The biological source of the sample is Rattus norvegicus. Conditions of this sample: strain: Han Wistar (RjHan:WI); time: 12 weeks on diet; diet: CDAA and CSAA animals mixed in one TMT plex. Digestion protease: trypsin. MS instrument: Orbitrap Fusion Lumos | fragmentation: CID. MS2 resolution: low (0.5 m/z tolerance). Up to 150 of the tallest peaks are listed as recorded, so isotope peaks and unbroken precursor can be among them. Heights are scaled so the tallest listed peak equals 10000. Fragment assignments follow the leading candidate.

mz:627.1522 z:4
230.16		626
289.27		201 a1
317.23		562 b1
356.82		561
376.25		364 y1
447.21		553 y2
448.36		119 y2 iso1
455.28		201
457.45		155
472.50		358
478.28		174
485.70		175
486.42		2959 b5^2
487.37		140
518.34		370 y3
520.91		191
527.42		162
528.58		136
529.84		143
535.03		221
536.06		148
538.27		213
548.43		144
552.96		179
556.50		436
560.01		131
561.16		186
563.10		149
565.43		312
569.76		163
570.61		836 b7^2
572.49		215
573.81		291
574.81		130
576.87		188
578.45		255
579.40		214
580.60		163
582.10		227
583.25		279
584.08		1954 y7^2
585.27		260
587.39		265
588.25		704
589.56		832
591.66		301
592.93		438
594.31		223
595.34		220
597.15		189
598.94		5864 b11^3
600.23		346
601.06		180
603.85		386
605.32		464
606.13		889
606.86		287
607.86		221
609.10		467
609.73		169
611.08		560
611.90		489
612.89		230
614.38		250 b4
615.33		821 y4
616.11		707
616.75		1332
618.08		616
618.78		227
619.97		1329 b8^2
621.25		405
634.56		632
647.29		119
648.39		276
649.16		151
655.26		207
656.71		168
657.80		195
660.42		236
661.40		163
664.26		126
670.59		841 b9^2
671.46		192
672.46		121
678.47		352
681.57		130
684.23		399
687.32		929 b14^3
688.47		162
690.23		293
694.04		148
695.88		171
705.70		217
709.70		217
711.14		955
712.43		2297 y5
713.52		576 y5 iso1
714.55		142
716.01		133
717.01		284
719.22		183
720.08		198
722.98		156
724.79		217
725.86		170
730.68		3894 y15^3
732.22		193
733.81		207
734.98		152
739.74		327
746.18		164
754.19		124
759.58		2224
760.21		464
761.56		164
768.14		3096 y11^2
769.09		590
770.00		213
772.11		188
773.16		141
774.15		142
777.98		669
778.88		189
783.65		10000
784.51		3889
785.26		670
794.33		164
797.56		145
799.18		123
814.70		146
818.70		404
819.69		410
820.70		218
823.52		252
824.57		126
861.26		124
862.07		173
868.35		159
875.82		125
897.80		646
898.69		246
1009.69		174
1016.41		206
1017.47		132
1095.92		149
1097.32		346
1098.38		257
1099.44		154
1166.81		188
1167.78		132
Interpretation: [+229.1629]-SPLSK[+229.1629]PAVTPK[+229.1629]PPAAK[+229.1629] (prob. 0.99)
PTMs: a TMT 6/10/11-plex tag on the N-terminus, a TMT 6/10/11-plex tag on K5, a TMT 6/10/11-plex tag on K11 and a TMT 6/10/11-plex tag on K16
Precursor mass error: -2.7 ppm
Share of listed intensity explained: 35%
Backbone bonds with an ion: 11 of 15
Organism: Rattus norvegicus
Measured neutral mass: 2504.580 Da
Residues whose order the peaks leave open: P2-S4, P6-A7, P10-K11